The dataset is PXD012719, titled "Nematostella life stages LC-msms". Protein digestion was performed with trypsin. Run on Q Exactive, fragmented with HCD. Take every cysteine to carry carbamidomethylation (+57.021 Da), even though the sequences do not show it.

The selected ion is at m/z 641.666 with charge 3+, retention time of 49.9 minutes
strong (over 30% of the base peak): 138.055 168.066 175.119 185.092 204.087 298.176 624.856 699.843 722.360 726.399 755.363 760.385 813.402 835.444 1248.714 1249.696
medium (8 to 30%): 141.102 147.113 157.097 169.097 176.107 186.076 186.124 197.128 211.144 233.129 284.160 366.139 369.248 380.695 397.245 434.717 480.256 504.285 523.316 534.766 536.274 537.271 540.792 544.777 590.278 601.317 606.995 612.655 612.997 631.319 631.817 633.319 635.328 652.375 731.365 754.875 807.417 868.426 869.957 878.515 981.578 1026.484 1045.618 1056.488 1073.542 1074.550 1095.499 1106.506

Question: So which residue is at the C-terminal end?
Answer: Arginine (R)

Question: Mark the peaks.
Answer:
m/z 722.360: y6
m/z 835.444: y7
m/z 298.176: b3
m/z 755.363: y14-NH3^2+
m/z 185.092: b2
m/z 699.843: y13^2+
m/z 175.119: y1
m/z 813.402: y15^2+
m/z 869.957: y16^2+
m/z 157.097: a2
m/z 635.328: y5
m/z 504.285: y4
m/z 397.245: b4
m/z 544.777: b11^2+
m/z 601.317: b12^2+
m/z 612.655: y17^3+
m/z 754.875: y14-H2O^2+
m/z 631.817: y12^2+ isotope
m/z 631.319: y12^2+
m/z 369.248: a4

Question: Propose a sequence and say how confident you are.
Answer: SPLVQHGGPSQLSMSNKR
Confidence: 99%